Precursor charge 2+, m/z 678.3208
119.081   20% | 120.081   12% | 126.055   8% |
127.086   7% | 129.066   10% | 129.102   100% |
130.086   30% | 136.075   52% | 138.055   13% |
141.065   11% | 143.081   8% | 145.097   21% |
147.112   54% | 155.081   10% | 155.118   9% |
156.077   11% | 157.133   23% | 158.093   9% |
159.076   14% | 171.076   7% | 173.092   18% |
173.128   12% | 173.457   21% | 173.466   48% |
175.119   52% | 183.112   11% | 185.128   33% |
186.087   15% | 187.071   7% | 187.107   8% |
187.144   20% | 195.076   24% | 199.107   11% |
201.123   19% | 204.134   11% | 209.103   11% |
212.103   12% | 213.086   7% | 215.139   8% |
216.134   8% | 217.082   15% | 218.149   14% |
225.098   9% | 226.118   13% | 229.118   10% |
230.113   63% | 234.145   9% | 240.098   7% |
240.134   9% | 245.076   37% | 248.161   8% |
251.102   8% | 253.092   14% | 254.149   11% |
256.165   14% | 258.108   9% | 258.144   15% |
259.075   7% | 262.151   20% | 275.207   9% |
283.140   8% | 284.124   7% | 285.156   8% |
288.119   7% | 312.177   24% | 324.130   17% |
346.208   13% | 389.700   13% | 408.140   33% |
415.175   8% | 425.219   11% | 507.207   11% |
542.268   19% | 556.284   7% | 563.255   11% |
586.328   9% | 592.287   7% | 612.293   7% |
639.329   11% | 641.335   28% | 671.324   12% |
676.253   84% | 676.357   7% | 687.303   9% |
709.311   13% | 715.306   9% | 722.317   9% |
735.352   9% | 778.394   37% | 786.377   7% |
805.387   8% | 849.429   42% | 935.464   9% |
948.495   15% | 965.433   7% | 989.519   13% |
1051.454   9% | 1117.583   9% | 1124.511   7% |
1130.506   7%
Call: DEYVAHVTEHR
Confidence in the match: firm, 99%
PTMs: none
Precursor mass error: +0.3 ppm
Explained intensity: 25%
Backbone bonds with an ion: 8 of 10
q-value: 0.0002
Fragment annotation:
ion	m/z
y1	175.12
y2	312.18
y4	542.27
y5	641.34
y6	778.39
y6^2+	389.70
y7	849.43
y7^2+	425.22
y8	948.50
y9^2+	556.28
b2	245.08
b3	408.14
b4	507.21
b6	715.31
y1-NH3	158.09
y10-NH3^2+	612.29
a2	217.08
imm Y	136.08

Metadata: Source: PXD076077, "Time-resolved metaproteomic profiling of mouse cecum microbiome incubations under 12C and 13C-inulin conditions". Mouse cecal microbial communities were incubated anaerobically in diluted medium with inulin, either unlabeled or uniformly 13C-labeled, to trace substrate assimilation into proteins by proteomic stable isotope probing. Samples were taken over a 24-hour time course (0–24 h) with biological replicates and analysed by label-free metaproteomics. The sample was digested using trypsin. Acquisition details: instrument Orbitrap Fusion, fragmentation HCD.